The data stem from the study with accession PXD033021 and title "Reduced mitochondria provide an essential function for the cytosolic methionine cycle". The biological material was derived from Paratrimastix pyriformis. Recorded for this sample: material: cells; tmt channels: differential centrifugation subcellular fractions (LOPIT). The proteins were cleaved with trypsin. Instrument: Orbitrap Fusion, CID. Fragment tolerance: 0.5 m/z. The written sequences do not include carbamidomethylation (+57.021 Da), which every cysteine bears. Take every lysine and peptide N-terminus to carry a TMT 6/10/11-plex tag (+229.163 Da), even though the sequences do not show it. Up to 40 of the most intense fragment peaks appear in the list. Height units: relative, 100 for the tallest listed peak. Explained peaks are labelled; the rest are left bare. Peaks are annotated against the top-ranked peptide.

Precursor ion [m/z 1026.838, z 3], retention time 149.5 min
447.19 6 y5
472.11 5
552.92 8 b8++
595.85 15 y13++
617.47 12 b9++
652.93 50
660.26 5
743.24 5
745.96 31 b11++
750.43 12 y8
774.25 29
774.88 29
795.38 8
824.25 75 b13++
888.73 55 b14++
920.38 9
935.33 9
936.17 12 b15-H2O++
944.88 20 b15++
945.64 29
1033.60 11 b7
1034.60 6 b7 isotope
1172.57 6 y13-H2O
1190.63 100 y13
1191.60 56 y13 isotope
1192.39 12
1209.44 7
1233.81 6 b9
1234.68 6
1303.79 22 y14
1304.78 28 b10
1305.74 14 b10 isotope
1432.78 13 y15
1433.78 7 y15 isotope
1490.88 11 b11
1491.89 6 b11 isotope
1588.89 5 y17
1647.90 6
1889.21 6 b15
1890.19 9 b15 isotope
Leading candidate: FAPDPYIAEAWGVELPASGQSSETGGGR (90%)
Modifications: only the fixed ones; Chemical formula: C134[13C]4H205N34[15N]O45; Intensity explained: 72%; Bond coverage: 10 of 27; Source protein: Linear gramicidin synthase subunit C (PAPYR_2616, A0ABQ8UQN4); Protein's organism: Paratrimastix pyriformis; Order not fixed by the main ion series: F1-I7, G12-V13, P16-Q20, S21-E23, T24-R28